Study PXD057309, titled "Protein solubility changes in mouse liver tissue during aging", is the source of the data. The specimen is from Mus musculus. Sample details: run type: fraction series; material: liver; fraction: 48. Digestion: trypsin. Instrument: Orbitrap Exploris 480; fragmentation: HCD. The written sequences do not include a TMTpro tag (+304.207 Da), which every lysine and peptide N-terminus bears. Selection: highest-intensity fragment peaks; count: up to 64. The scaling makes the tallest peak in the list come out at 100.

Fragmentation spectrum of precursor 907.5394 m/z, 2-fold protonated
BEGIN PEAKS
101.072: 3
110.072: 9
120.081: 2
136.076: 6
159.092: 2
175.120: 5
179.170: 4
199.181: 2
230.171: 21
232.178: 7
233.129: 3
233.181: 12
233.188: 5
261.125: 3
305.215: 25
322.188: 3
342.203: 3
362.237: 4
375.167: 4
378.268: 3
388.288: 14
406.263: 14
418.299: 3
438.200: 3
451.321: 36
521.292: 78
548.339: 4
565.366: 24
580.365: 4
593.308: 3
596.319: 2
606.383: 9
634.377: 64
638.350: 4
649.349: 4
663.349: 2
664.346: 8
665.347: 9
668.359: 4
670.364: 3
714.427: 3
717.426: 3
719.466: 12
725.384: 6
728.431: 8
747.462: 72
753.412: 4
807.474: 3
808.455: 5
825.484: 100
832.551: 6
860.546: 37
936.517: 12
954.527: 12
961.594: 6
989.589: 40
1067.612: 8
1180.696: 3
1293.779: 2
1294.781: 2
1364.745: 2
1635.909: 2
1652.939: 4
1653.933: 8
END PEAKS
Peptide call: TDLLLEPYNK
Assignment confidence: very strong
PTMs: only the fixed ones; Elemental formula: C71[13C]14H138N14[15N]4O24; Error: +8.8 ppm; Backbone bonds with an ion: 9 of 9; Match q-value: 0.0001; Precursor neutral mass: 1813.064 Da; Residues the ladder does not order: none
Marked peaks: 136.076 = imm. Y, 233.129 = int. PY-28, 261.125 = int. PY, 305.215 = cleaved tag, 342.203 = int. DLL, 375.167 = int. PYN, 378.268 = a1, 406.263 = b1, 451.321 = y1, 521.292 = b2, 548.339 = y2-17, 565.366 = y2, 606.383 = a3, 634.377 = b3, 719.466 = a4, 728.431 = y3, 747.462 = b4, 807.474 = y4-18, 808.455 = y4-17, 825.484 = y4, 832.551 = a5, 860.546 = b5, 936.517 = y5-18, 954.527 = y5, 961.594 = a6, 989.589 = b6, 1067.612 = y6, 1180.696 = y7, 1293.779 = y8, 1294.781 = y8 iso1